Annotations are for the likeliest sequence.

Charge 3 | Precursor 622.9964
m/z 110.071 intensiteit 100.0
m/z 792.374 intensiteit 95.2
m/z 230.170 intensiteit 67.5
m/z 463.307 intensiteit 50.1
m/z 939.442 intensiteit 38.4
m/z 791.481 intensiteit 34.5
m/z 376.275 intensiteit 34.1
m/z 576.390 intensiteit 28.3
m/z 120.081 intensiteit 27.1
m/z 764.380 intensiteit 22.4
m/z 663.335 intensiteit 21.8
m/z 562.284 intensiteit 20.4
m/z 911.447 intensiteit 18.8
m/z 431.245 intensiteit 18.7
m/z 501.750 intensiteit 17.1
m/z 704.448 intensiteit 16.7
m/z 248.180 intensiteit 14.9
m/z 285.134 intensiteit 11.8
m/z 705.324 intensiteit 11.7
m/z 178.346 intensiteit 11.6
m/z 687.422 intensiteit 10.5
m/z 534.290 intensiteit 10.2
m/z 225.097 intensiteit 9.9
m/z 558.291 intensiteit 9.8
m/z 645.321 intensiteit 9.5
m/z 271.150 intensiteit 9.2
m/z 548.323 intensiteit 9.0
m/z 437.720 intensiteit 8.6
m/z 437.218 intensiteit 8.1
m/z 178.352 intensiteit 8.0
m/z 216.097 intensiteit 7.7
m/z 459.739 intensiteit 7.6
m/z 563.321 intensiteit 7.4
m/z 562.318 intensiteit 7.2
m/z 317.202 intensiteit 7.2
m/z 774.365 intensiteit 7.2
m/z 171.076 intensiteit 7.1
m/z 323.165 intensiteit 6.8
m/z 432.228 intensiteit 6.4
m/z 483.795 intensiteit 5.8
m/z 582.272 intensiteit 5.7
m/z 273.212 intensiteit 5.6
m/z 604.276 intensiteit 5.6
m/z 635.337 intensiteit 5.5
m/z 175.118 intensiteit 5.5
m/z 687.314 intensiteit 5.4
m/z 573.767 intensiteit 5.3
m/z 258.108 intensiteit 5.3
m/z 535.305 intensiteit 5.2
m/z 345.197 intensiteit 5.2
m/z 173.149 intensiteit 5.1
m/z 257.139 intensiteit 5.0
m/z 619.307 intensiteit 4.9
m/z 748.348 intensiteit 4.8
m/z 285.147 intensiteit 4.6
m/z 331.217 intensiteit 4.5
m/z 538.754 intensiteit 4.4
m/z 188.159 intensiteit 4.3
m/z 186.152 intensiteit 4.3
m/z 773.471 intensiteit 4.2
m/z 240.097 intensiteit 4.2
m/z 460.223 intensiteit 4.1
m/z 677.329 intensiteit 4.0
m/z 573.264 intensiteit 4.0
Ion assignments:
y1+	376.28
y2+	463.31
y3+	576.39
y4+	704.45
y5+	791.48
b1+	317.20
b2+	431.25
b3+	562.28
b4+	663.34
b5+	792.37
b6+	939.44
b7++	538.75
b8++	582.27
y4-NH3+	687.42
y5-H2O+	773.47
b4-H2O+	645.32
b5-H2O+	774.37
b8-H2O++	573.26
a3+	534.29
a4+	635.34
a5+	764.38
a6+	911.45
int SQ	216.10
int HS	225.10
int FH-CO	257.14
int FH	285.13
immonium H	110.07
immonium F	120.08
tag ion	230.17
b8-H2O++ M+1	573.77
Suggested sequence: [TMT6plex]-SNMTEFHSQISK[TMT6plex]
Posterior probability: 99%
Molecular formula: C75[13C]8H133N19[15N]2O25S | Calculated mass: 1865.9711 Da | Intensity explained: 75% | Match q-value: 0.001 | Residues the ladder does not order: none

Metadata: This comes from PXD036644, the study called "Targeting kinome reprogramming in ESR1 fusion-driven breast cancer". Species listed for the study: Homo sapiens and Mus musculus. Sample details: material: patient-derived xenograft tumor; clinical group: ER-positive breast cancer; fraction: 05. Protein digestion was performed with trypsin. MS2 spectra: HCD, acquired on LTQ Orbitrap.